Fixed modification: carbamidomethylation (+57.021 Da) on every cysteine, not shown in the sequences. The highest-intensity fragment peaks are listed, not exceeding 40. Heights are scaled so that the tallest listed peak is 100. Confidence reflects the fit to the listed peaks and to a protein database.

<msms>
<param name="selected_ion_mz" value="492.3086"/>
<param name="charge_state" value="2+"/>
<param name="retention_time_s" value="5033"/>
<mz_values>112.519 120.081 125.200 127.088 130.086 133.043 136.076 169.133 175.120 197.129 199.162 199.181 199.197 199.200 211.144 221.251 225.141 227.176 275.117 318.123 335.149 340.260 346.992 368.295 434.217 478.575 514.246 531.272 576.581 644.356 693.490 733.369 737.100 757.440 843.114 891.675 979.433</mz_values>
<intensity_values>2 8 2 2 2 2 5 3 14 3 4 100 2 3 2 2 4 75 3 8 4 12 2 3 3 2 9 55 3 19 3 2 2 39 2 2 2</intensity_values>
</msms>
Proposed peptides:
1) LILLPVCR (98%)
Formula: C45H82N12O10S; Calculated mass: 982.5998 Da; Mass error: +2.9 ppm; Explained intensity: 85%; Cleavage: one end was not made by the enzyme; Stretches of unproven order: none
Peak identities: 133.043 -> imm C(cam), 169.133 -> internal PV-CO, 175.120 -> y1, 197.129 -> internal PV, 199.181 -> a2, 211.144 -> internal LP, 227.176 -> b2, 318.123 -> y2-NH3, 335.149 -> y2, 340.260 -> b3, 434.217 -> y3, 514.246 -> y4-NH3, 531.272 -> y4, 644.356 -> y5, 757.440 -> y6

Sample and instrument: Protein cleavage by trypsin. The spectra come from Q Exactive Plus, and fragmentation was by HCD.